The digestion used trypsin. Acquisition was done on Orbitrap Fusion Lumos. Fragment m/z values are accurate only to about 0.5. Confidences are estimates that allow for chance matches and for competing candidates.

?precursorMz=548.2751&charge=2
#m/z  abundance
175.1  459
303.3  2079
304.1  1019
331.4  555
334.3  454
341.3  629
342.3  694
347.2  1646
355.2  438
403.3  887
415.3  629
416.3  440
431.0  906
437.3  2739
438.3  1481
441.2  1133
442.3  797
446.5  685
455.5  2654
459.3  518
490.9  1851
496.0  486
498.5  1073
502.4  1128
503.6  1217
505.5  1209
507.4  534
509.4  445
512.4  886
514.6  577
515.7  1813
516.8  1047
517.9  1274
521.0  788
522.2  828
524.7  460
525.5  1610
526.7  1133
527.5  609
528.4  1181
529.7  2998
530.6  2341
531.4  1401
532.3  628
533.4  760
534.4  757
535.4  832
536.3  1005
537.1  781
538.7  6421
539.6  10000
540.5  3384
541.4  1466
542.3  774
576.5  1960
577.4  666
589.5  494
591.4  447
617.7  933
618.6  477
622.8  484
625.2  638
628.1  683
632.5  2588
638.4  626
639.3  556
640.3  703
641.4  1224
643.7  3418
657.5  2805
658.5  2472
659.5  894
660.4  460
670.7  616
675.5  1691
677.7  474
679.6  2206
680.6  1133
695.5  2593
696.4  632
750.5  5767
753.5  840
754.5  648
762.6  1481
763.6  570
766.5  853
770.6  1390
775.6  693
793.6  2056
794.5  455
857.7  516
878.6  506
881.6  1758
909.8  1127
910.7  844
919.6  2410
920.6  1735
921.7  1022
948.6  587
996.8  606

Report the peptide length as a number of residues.
Length: 10 residues.

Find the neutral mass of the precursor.
Applying (m/z − 1.00728) × 2 yields 1094.536 Da.

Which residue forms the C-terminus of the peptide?
It is arginine (R).

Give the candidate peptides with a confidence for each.
DAFSVASDKR
Confidence: 0.99

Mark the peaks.
y(1)+ +R 175.1
y(2)+ +K 303.3
y(4)+ +SD 505.5
y(5)+ +A 576.5
y(6)+ +V 675.5
y(7)+ +S 762.6
y(8)+ +F 909.8
y(8)++ 455.5
y(9)++ +A 490.9
b(3)+ +DAF 334.3
b(6)+ +SVA 591.4
b(8)+ +SD 793.6
y(6)-H2O+ 657.5
b(4)-H2O+ 403.3
b(5)-H2O+ 502.4
b(8)-H2O+ 775.6
prec-H2O++ 539.6
y(5)+ 13C 577.4
y(7)+ 13C 763.6
b(8)+ 13C 794.5
y(8)+ 13C 910.7

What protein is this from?
Protein transport protein SEC23 (SELMODRAFT_155031, D8SG05), residues 248 to 257; number of other genes with the same peptide: 1.